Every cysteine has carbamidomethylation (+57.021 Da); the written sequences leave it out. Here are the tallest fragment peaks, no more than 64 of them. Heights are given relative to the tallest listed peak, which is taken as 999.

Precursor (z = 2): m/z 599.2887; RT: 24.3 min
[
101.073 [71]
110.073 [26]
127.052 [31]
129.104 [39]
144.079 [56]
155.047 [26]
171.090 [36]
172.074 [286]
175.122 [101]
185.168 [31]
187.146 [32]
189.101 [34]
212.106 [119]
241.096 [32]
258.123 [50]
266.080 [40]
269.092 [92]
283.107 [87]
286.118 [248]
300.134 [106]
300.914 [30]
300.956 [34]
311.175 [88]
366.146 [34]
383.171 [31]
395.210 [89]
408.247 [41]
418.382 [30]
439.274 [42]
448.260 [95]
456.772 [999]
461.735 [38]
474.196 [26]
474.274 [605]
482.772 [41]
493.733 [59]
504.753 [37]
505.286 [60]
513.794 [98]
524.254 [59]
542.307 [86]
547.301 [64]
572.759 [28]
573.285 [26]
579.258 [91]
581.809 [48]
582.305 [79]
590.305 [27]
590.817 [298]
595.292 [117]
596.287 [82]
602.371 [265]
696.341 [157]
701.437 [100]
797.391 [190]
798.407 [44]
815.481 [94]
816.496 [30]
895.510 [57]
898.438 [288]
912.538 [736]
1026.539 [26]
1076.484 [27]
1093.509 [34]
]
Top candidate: NGQTTTAEGYR (99%)
PTMs: none
Bonds covered: 8 of 10
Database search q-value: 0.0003
Source protein: 3D domain-containing protein (RAK27_03570, A0AAW9JQH2)
Residues: 170-180
Organism: Carnobacterium maltaromaticum
Precursor neutral mass: 1196.563 Da
Peak identities: 175.12 [y1], 395.21 [y3], 524.25 [y4], 595.29 [y5], 696.34 [y6], 797.39 [y7], 898.44 [y8], 172.07 [b2], 300.13 [b3], 504.75 [y9-H2O^2+], 155.05 [b2-NH3], 283.11 [b3-NH3], 383.17 [b4-H2O], 144.08 [a2], 101.07 [immonium Q]

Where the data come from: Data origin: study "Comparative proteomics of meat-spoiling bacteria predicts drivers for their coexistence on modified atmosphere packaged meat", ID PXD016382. Recorded for this sample: material: bacterial cells; medium: meat simulation medium; time: exponential growth phase. enzyme=trypsin. Spectra from Q Exactive HF-X, fragmentation method HCD.